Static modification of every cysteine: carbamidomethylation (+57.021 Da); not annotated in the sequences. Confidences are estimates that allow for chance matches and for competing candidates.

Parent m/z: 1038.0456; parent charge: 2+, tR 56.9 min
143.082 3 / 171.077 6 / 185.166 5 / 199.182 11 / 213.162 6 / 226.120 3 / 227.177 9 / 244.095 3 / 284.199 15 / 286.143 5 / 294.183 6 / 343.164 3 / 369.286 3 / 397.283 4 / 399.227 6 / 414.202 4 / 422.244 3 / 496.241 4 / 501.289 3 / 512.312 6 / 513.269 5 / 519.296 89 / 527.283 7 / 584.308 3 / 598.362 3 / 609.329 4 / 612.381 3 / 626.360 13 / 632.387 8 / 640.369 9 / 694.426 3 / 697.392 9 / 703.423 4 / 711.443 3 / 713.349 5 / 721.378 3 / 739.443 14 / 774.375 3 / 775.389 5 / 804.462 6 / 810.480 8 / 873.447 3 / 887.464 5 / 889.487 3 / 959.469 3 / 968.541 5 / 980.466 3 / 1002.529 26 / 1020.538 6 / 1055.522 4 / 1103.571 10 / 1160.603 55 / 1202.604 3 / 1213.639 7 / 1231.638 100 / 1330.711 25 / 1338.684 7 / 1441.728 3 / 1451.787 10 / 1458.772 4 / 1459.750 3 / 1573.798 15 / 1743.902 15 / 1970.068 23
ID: no reliable match
Precursor neutral mass: 2074.077 Da

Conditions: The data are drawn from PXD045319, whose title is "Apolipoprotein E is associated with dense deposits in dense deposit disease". Sampled organism(s): Homo sapiens. Conditions of this sample: material: laser-microdissected glomeruli (FFPE kidney biopsy); clinical group: C3 glomerulonephritis. Protease for the digest: trypsin.